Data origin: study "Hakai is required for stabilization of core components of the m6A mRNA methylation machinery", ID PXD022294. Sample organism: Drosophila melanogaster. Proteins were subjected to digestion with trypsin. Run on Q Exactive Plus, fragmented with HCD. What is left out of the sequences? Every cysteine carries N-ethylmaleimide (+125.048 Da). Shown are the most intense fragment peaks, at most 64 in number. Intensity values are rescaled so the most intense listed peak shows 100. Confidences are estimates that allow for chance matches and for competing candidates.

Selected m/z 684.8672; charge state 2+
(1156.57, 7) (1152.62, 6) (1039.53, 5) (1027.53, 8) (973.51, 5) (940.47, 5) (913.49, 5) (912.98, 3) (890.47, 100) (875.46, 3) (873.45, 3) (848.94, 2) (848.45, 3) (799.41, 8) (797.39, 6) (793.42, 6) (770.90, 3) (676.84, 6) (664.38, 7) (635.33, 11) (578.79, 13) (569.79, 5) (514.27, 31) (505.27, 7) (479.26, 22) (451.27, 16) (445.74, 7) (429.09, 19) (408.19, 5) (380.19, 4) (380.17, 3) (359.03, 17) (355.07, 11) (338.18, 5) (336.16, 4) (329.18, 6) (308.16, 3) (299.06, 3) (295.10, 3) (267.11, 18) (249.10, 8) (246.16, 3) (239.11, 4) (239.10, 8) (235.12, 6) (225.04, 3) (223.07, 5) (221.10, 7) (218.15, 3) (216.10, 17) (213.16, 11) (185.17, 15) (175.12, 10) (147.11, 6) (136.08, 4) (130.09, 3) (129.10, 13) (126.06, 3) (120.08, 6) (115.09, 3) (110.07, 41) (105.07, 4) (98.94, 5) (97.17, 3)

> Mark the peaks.
  175.12 y1
  664.38 y5
  793.42 y6
  890.47 y7
  445.74 y7(2+)
  1027.53 y8
  514.27 y8(2+)
  1156.57 y9
  578.79 y9(2+)
  635.33 y10(2+)
  213.16 b2
  479.26 b4
  873.45 y7-NH3
  505.27 y8-H2O(2+)
  569.79 y9-H2O(2+)
  185.17 a2
  451.27 a4
  235.12 int(HP)
  239.11 int(EH-CO)
  249.10 int(EH-H2O)
  267.11 int(EH)
  380.19 int(LEH)
  110.07 imm H
  120.08 imm F

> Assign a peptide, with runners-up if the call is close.
- VLEHPELQTFR | 0.99

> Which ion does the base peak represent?
Assignment for m/z 890.47: y7, i.e. the last 7 residues (PELQTFR), charge 1+.

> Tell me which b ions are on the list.
b2 and b4.

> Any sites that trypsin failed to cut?
It has none.